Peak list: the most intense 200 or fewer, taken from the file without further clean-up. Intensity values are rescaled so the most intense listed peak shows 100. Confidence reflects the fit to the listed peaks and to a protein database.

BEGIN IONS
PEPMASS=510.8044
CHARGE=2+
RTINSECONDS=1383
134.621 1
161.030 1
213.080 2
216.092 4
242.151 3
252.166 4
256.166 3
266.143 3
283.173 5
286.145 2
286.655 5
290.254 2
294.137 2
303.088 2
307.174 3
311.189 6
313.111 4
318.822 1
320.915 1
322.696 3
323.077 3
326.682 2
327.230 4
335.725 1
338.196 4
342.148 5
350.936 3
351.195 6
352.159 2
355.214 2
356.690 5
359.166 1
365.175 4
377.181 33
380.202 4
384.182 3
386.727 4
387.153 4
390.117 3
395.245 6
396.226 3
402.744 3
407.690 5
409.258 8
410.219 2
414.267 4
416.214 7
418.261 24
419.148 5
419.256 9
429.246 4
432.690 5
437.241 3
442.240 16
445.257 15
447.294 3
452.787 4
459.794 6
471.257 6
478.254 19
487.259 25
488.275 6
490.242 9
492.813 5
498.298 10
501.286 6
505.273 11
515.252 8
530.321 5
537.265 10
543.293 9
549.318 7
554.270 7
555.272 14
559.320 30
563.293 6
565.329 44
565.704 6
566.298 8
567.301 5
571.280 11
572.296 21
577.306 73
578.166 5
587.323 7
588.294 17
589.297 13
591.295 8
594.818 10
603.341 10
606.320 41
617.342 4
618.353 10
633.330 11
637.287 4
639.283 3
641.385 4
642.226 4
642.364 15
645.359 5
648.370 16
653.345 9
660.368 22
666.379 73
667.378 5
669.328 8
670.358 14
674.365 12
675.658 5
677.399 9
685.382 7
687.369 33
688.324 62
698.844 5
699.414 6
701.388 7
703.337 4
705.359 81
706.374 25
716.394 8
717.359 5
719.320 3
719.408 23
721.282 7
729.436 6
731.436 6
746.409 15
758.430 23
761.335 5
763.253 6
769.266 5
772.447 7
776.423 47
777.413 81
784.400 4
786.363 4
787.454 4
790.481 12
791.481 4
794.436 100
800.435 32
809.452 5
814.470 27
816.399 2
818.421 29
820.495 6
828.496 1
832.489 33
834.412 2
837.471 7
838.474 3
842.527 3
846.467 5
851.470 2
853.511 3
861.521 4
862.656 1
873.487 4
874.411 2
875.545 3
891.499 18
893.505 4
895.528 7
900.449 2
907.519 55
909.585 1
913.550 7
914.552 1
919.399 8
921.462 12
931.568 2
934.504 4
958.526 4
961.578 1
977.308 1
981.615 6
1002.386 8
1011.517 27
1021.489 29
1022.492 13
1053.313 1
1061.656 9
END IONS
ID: ILQTFKTVA (99%)
Mods: none | Intensity explained: 30% | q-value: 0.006 | Protein's organism: Homo sapiens | Measured neutral mass: 1019.594 Da | Order taken from the database: none
Marked peaks:
y7 794.44
y7-NH3 777.41
y6 666.38
y8 907.52
y7-H2O 776.42
y5 565.33
internal QTF 377.18
b7 832.49
b7-H2O 814.47
y4 418.26
y6-H2O 648.37
y8-H2O^2 445.26
internal QTFK 505.27
b5 603.34
b8-H2O 913.55
b6 731.44
y6+i 667.38
y5^2 283.17
a3 327.23
b8 931.57
internal QTF-H2O 359.17
b8-H2O+i 914.55

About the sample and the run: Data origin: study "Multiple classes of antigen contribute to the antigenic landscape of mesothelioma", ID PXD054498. The sample analysed here came from Homo sapiens. Measurement was carried out with no protease digestion. MS instrument: Bruker Daltonics timsTOF series.